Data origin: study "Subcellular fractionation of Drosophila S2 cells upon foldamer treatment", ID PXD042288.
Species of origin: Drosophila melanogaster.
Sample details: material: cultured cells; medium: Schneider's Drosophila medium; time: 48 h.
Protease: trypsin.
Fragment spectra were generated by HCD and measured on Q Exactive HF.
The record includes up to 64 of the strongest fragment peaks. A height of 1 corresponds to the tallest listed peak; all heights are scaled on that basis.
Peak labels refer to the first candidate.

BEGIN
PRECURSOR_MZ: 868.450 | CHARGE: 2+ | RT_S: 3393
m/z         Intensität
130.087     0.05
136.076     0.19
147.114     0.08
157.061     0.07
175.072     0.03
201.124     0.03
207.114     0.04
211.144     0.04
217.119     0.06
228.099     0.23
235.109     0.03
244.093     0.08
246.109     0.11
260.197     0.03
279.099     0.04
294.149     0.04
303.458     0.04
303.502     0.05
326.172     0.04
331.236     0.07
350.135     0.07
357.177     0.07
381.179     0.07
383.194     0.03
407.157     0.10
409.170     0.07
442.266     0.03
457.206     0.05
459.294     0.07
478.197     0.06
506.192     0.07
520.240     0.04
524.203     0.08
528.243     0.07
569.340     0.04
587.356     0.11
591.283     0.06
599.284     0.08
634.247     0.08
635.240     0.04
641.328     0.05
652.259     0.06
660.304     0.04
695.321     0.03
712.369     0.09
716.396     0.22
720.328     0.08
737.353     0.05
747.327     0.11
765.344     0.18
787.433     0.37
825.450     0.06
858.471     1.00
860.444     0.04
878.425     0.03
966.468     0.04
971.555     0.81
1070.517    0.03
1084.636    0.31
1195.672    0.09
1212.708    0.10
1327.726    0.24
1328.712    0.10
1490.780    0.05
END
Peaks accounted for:
- 130.09: y1-NH3
- 136.08: immonium Y
- 147.11: y1
- 157.06: b2-H2O
- 175.07: b2
- 207.11: int AY-CO
- 228.10: b3-H2O
- 235.11: int AY
- 244.09: int DQ
- 246.11: b3
- 260.20: y2
- 279.10: int YD
- 331.24: y3
- 350.14: int AYD
- 357.18: int DQL
- 381.18: a4
- 407.16: int YDQ
- 409.17: b4
- 442.27: y4-NH3
- 457.21: int AEQQ
- 459.29: y4
- 478.20: int AYDQ
- 506.19: b5-H2O
- 520.24: int YDQL
- 524.20: b5
- 587.36: y5
- 634.25: b6-H2O
- 652.26: b6
- 716.40: y6
- 737.35: a7
- 747.33: b7-H2O
- 765.34: b7
- 787.43: y7
- 858.47: y8
- 878.43: b8
- 971.56: y9
- 1084.64: y10
- 1195.67: y11-NH3
- 1212.71: y11
- 1327.73: y12
- 1490.78: y13
Call: SSAYDQLIAAEQQAIK (prob. 99%)
Mods: none | Elemental formula: C75H122N20O27 | Theoretical neutral mass: 1734.8788 Da | Explained intensity: 83% | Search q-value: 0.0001